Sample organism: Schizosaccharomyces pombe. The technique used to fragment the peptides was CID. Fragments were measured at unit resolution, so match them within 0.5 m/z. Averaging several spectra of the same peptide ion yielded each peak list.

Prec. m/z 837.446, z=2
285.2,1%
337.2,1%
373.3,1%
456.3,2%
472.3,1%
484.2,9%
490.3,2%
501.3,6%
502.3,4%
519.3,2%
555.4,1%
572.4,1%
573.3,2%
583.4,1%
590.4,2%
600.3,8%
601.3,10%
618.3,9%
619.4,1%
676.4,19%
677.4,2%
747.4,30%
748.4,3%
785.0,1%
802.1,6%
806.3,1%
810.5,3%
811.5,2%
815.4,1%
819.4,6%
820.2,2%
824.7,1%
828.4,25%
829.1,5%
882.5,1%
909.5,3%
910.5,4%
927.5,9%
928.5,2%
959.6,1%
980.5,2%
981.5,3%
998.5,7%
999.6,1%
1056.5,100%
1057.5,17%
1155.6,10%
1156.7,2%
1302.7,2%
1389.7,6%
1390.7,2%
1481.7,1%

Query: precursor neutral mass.
Multiplying (m/z − 1.00728) by 2 gives a neutral mass of 1672.877 Da.

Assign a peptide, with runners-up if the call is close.
* QGVSFVPLVAPSTTDR (0.99)

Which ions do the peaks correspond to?
676.4,y6
747.4,y7 +A
1056.5,y10 +PLV
1155.6,y11 +V
1302.7,y12 +F
1389.7,y13 +S
618.3,b6
927.5,b9 +PLV
998.5,b10 +A
501.3,b5-H2O
600.3,b6-H2O
601.3,b6-NH3
810.5,b8-H2O
909.5,b9-H2O
910.5,b9-NH3
980.5,b10-H2O
981.5,b10-NH3
1481.7,b15-H2O
619.4,b6 isotope
677.4,y6 isotope
748.4,y7 isotope
928.5,b9 isotope
999.6,b10 isotope
1057.5,y10 isotope
1156.7,y11 isotope
1390.7,y13 isotope

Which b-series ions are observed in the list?
b6, b9 and b10.

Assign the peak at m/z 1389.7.
m/z: 1389.7 | Ion: y13 | Description: the last 13 residues (SFVPLVAPSTTDR), charge 1+